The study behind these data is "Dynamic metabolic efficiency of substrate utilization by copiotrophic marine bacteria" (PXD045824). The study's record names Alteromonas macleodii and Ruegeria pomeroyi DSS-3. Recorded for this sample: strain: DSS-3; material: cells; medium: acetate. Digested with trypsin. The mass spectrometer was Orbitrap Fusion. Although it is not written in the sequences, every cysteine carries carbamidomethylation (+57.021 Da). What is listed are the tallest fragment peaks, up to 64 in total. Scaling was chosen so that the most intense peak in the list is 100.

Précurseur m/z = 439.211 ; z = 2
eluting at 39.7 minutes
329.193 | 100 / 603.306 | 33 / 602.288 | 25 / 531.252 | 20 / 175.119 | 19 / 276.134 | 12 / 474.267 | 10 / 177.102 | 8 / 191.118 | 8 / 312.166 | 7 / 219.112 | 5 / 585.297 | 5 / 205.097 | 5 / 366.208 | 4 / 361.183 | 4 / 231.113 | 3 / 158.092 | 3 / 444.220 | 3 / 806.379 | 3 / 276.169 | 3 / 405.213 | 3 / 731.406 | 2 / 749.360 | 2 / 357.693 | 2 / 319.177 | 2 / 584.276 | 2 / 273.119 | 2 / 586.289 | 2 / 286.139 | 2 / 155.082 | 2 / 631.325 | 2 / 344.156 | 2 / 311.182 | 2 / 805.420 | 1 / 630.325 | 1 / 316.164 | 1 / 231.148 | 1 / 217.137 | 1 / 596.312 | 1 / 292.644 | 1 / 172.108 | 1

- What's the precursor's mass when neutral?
  876.407 Da, found by subtracting 1.00728 from the m/z and multiplying the difference by 2.

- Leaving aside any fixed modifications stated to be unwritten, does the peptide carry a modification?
  None.

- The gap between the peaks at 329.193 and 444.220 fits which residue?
  Taking the difference yields 115.027, in agreement with aspartate (D), residue mass 115.027.

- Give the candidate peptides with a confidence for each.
  AGFASDPGR (0.99)

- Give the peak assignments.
  m/z 329.193: y3
m/z 602.288: y6
m/z 531.252: y5
m/z 175.119: y1
m/z 276.134: b3
m/z 177.102: internal-GF-28
m/z 191.118: internal-FA-28
m/z 312.166: y3-17
m/z 219.112: internal-FA
m/z 205.097: internal-GF
m/z 158.092: y1-17
m/z 444.220: y4
m/z 806.379: y8
m/z 749.360: y7
m/z 584.276: y6-18
m/z 155.082: internal-PG
m/z 311.182: y3-18
m/z 292.644: y6-18^2